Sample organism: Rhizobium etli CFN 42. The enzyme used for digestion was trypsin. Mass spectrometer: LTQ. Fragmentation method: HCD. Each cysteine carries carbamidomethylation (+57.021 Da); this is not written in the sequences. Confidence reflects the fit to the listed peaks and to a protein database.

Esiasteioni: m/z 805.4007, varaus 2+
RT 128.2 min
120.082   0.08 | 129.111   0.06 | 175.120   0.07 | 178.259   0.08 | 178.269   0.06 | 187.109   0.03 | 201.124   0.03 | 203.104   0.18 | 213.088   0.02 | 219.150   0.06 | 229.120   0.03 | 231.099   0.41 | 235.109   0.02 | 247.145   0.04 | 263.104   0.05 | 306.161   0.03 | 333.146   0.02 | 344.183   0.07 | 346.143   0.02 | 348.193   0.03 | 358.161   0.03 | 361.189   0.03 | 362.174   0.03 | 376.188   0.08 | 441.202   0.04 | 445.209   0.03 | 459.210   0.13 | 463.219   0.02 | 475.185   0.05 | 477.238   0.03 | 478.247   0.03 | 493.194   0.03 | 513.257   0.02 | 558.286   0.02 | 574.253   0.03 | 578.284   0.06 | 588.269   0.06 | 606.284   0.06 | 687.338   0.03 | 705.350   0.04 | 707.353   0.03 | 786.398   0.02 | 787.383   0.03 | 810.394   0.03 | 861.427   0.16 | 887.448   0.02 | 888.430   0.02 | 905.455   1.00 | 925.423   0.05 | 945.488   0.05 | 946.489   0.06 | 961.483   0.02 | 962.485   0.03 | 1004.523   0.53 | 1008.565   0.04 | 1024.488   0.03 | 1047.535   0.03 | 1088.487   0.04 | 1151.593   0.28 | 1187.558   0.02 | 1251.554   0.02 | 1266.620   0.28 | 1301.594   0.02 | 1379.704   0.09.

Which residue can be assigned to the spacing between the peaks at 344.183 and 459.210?
A difference of 115.027 is observed; it matches aspartate (D), residue mass 115.027.

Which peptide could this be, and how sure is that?
TELDFVTPTGATAMR (prob. 99%)

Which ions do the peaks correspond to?
905.455 y9 | 1004.523 y10 | 231.099 b2 | 1266.620 y12 | 1151.593 y11 | 203.104 a2 | 459.210 b4 | 1379.704 y13 | 120.082 Imm-F | 376.188 internal LDF | 175.120 y1 | 344.183 b3 | 588.269 b5-H2O | 219.150 internal FV-CO | 606.284 b5 | 578.284 a5 | 263.104 internal DF | 247.145 internal FV | 441.202 b4-H2O | 705.350 b6 | 787.383 y8-NH3 | 201.124 internal VT | 229.120 internal LD | 348.193 internal FVT | 707.353 y7 | 362.174 internal DFV | 478.247 y4 | 687.338 b6-H2O | 358.161 internal ELD | 306.161 y2 | 213.088 b2-H2O | 235.109 internal DF-CO | 887.448 y9-H2O | 786.398 y8-H2O | 888.430 y9-NH3 | 463.219 internal DFVT

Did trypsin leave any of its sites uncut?
Zero missed sites.